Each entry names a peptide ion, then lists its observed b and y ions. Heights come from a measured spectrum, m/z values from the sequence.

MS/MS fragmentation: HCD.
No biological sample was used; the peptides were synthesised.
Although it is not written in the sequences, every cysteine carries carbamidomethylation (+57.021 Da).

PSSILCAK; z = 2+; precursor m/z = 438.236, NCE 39
147.11	771 [y(1)]
185.09	358 [b(2)]
218.15	399 [y(2)]
272.12	113 [b(3)]
378.18	1000 [y(3)]
385.21	97 [b(4)]
491.26	569 [y(4)]
604.35	127 [y(5)]
691.38	270 [y(6)]
778.41	549 [y(7)]

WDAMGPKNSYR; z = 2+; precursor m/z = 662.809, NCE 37
175.12	407 [y(1)]
302.11	615 [b(2)]
373.15	321 [b(3)]
382.71	100 [y(6)++]
411.22	158 [y(7)++]
425.21	77 [y(3)]
476.74	162 [y(8)++]
512.26	223 [y(9)++]
539.26	184 [y(4)]
569.77	81 [y(10)++]
667.35	69 [y(5)]
764.40	507 [y(6)]
821.43	1000 [y(7)]
952.47	405 [y(8)]
1023.50	365 [y(9)]
1138.53	237 [y(10)]

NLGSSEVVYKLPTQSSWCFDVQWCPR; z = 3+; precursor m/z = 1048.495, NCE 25
175.12	143 [y(1)]
228.13	1000 [b(2)]
272.17	684 [y(2)]
285.16	187 [b(3)]
372.19	270 [b(4)]
432.20	755 [y(3)]
588.26	168 [b(6)]
618.28	572 [y(4)]
634.27	101 [y(9)++]
687.33	291 [b(7)]
727.31	130 [y(10)++]
746.34	605 [y(5)]
786.40	219 [b(8)]
802.42	112 [b(15)++]
845.41	398 [y(6)]
949.46	264 [b(9)]
960.44	499 [y(7)]
977.42	359 [y(15)++]
1033.96	270 [y(16)++]
1077.56	118 [b(10)]
1098.01	243 [y(17)++]
1107.50	534 [y(8)]
1179.54	324 [y(18)++]
1190.64	505 [b(11)]
1229.08	187 [y(19)++]
1267.53	651 [y(9)]
1278.61	156 [y(20)++]
1453.61	204 [y(10)]
1458.68	211 [y(24)++]
1540.65	133 [y(11)]
1627.68	163 [y(12)]

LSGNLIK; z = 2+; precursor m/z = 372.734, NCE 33
147.11	460 [y(1)]
201.12	159 [b(2)]
244.17	52 [y(4)++]
260.20	332 [y(2)]
372.19	691 [b(4)]
373.28	78 [y(3)]
485.27	116 [b(5)]
544.35	339 [y(5)]
631.38	1000 [y(6)]

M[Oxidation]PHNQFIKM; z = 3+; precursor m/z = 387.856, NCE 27
150.06	417 [y(1)]
248.60	60 [b(4)++]
269.66	42 [y(4)++]
278.15	1000 [y(2)]
312.63	123 [b(5)++]
382.15	99 [b(3)]
386.17	44 [b(6)++]
391.24	838 [y(3)]
459.24	110 [y(7)++]
496.20	65 [b(4)]
507.76	266 [y(8)++]
538.31	386 [y(4)]
624.26	172 [b(5)]
771.32	68 [b(6)]
780.41	40 [y(6)]
884.41	44 [b(7)]

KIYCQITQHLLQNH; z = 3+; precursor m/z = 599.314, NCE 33
156.08	1000 [y(1)]
242.19	124 [b(2)]
270.12	387 [y(2)]
283.14	5 [b(4)++]
347.17	19 [b(5)++]
381.21	162 [y(6)++]
398.18	144 [y(3)]
405.25	60 [b(3)]
445.24	41 [y(7)++]
454.24	40 [b(7)++]
495.76	46 [y(8)++]
511.26	334 [y(4)]
552.30	24 [y(9)++]
586.80	154 [b(9)++]
616.33	30 [y(10)++]
624.35	218 [y(5)]
643.34	85 [b(10)++]
693.34	86 [b(5)]
696.35	100 [y(11)++]
699.88	25 [b(11)++]
761.41	165 [y(6)]
763.91	19 [b(12)++]
777.88	136 [y(12)++]
806.42	59 [b(6)]
820.93	17 [b(13)++]
834.42	33 [y(13)++]
889.46	49 [y(7)]
907.47	34 [b(7)]
990.51	105 [y(8)]
1035.53	78 [b(8)]
1103.60	37 [y(9)]
1172.59	11 [b(9)]
1231.65	18 [y(10)]
1285.67	13 [b(10)]